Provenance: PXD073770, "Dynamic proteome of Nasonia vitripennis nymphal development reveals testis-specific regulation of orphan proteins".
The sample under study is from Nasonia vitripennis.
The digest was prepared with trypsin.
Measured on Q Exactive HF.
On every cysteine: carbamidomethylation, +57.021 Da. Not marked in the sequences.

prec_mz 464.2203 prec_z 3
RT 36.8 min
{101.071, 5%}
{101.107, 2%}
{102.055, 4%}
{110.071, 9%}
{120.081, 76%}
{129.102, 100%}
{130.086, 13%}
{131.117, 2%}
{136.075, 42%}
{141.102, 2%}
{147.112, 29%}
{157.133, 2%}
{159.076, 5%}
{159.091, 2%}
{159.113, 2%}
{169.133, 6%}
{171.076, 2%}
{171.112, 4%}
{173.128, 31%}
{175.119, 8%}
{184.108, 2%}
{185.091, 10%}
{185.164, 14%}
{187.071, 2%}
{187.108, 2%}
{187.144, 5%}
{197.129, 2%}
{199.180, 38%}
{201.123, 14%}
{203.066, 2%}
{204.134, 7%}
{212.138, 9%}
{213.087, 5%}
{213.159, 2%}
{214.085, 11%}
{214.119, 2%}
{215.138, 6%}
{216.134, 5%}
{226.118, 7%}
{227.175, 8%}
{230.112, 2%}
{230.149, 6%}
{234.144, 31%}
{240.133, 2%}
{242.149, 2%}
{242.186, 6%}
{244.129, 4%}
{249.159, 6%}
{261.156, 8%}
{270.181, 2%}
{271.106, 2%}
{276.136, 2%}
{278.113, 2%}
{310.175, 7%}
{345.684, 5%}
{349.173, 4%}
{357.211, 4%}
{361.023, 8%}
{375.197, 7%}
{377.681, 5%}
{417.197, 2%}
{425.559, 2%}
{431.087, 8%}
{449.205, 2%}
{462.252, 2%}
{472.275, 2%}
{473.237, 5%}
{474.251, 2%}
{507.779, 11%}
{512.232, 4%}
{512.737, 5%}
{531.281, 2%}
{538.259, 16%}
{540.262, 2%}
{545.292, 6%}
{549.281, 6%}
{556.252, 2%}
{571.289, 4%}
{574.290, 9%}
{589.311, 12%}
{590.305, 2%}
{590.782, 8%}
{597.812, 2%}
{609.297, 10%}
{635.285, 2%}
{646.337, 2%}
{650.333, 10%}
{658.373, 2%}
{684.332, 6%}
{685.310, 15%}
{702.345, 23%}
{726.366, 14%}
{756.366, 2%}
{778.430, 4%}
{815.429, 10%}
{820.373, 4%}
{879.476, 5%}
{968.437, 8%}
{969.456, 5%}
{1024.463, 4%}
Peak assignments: 147.112 [y1+ +K]; 261.156 [y2+ +N]; 375.197 [y3+ +N]; 538.259 [y4+ +Y]; 609.297 [y5+ +A]; 756.366 [y6+ +F]; 968.437 [y8+ +PD]; 635.285 [b5+]; 129.102 [y1-H2O+]; 130.086 [y1-NH3+]; 244.129 [y2-NH3+]; 540.262 [y9-NH3++]; 571.289 [b5-CH4SO+]; 101.107 [Imm-K]; 120.081 [Imm-F]; 136.075 [Imm-Y]
Ranking:
1) FM[Oxidation]KPDFAYNNK: secure, 99%
Share of listed intensity explained: 38% | Backbone bonds with an ion: 7 of 10 | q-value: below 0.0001 | Species: Nasonia vitripennis | Residues whose order the peaks leave open: F1-K3, P4-D5